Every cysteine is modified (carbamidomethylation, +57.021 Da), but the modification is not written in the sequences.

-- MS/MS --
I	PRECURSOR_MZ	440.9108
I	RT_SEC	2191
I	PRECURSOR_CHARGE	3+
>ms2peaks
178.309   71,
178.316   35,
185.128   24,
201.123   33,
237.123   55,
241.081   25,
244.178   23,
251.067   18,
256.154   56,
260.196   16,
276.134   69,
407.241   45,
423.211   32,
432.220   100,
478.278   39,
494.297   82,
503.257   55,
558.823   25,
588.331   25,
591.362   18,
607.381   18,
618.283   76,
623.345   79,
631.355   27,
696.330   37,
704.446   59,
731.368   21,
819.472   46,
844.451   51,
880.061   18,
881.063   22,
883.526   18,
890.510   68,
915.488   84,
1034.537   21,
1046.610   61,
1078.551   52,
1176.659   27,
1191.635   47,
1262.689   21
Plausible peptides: {"EERADLIAYLK": "confident"}
Modifications: none | Chemical formula: C59H97N15O19 | Calculated monoisotopic mass: 1319.7085 Da | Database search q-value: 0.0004 | Observed mass: 1319.711 Da
Peaks accounted for: 260.196 is y2, 494.297 is y4, 607.381 is y5, 244.178 is z2, 407.241 is z3, 478.278 is z4, 591.362 is z5, 704.446 is z6, 819.472 is z7, 890.510 is z8, 1046.610 is z9, 588.331 is z10++, 432.220 is c3, 503.257 is c4, 618.283 is c5, 731.368 is c6, 844.451 is c7, 915.488 is c8, 1078.551 is c9, 1191.635 is c10, 1176.659 is z10+H, 241.081 is b2-H2O, 696.330 is b6-H2O, 185.128 is internal IA

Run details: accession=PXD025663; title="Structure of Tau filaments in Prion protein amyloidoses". The material is from Homo sapiens. Sample conditions: material: frontal cortex; clinical group: Alzheimer disease; extract: sarkosyl-insoluble Tau fraction. The enzyme used for digestion was trypsin. The instrument in this experiment was Orbitrap Fusion Lumos; ions were fragmented by EThcD.